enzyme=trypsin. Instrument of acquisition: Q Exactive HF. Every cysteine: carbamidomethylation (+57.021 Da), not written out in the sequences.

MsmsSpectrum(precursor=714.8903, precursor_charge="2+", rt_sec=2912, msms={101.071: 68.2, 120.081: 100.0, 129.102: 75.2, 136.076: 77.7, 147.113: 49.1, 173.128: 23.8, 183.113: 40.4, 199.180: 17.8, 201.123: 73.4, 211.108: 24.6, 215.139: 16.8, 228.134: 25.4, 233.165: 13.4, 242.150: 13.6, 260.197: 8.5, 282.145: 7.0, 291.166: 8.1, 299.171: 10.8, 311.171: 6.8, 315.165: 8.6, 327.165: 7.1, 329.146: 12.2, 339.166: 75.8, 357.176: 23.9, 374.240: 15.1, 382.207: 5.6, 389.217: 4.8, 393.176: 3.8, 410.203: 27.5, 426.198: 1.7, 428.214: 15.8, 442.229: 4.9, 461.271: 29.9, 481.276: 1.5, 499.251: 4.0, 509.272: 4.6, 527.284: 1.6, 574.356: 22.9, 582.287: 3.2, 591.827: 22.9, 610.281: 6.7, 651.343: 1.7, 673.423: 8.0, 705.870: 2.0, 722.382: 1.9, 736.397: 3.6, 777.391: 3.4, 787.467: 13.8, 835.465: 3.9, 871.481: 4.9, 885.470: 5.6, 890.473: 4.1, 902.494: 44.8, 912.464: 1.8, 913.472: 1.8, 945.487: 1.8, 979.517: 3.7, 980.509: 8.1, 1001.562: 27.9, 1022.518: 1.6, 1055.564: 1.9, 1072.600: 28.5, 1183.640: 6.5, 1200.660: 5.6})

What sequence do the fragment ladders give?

Neutral precursor mass: 1427.766 Da, from m/z 714.8903 at charge 2+.

The y series goes from the C-terminus, and its starting value is water plus a proton (19.018):
y1 147.113: +128.095 = K
y2 260.197: +113.084 = L/I
y3 374.240: +114.043 = N
y4 461.271: +87.031 = S
y5 574.356: +113.085 = L/I
y6 673.423: +99.067 = V
y7 787.467: +114.044 = N
y8 902.494: +115.027 = D
y9 1001.562: +99.068 = V
y10 1072.600: +71.038 = A
y11 1200.660: +128.060 = Q
MH+ - last y ion: 228.11 = a gap that may be D + L/I, or E + V (this step gives no order)

b ladder, starting at 1.007 for a proton, read from the N-terminus:
b? 357.176: +356.169 = an unassigned stretch
b? 428.214: +71.038 = A
b? 527.284: +99.070 = V

From these steps alone: [228.11 Da]QAVDNVLSNLK. Read L as L or I.

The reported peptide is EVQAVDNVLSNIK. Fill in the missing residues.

- EV: calculated 228.111, observed 228.11
Calculated mass 1427.762 Da; observed 1427.766 Da.

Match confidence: 0.99
Marked peaks: 147.113 is y(1) | 260.197 is y(2) | 374.240 is y(3) | 461.271 is y(4) | 574.356 is y(5) | 673.423 is y(6) | 787.467 is y(7) | 902.494 is y(8) | 1001.562 is y(9) | 1072.600 is y(10) | 1200.660 is y(11) | 357.176 is b(3) | 428.214 is b(4) | 527.284 is b(5) | 129.102 is y(1)-H2O | 885.470 is y(8)-NH3 | 1055.564 is y(10)-NH3 | 1183.640 is y(11)-NH3 | 591.827 is y(11)-H2O^2 | 211.108 is b(2)-H2O | 339.166 is b(3)-H2O | 410.203 is b(4)-H2O | 509.272 is b(5)-H2O | 201.123 is a(2) | 228.134 is int VQ | 299.171 is int VQA | 315.165 is int LSN | 329.146 is int VDN | 442.229 is int DNVL | 101.071 is imm(Q)